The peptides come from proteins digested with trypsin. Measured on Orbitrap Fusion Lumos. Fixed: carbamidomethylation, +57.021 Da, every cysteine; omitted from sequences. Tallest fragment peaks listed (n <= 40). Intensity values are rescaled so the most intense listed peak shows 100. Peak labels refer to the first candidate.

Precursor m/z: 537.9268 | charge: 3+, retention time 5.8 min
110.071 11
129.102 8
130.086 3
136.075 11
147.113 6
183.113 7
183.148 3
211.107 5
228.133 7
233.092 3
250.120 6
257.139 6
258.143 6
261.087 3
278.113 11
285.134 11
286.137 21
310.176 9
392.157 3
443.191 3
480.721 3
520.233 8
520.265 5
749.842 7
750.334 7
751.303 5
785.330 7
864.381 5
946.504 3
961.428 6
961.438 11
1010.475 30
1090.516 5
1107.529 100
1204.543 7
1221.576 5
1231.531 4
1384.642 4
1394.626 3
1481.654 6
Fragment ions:
ion	m/z
y10	1107.529
y9	1010.475
int. NY	278.113
Imm-Y	136.075
y2	310.176
y1-H2O	129.102
y7	785.330
y13^2	749.842
y11-NH3	1204.543
b2	228.133
y13-NH3	1481.654
y1	147.113
int. NY-CO	250.120
y10-NH3	1090.516
y11	1221.576
b2-NH3	211.107
y12	1384.642
y1-NH3	130.086
int. NYN	392.157
Candidate peptides:
#1 LNYNPPKDDGSTYK: 99%
Matched intensity: 64%
Bond coverage: 8 of 13
Stretches of unproven order: P6-K7, D8-T12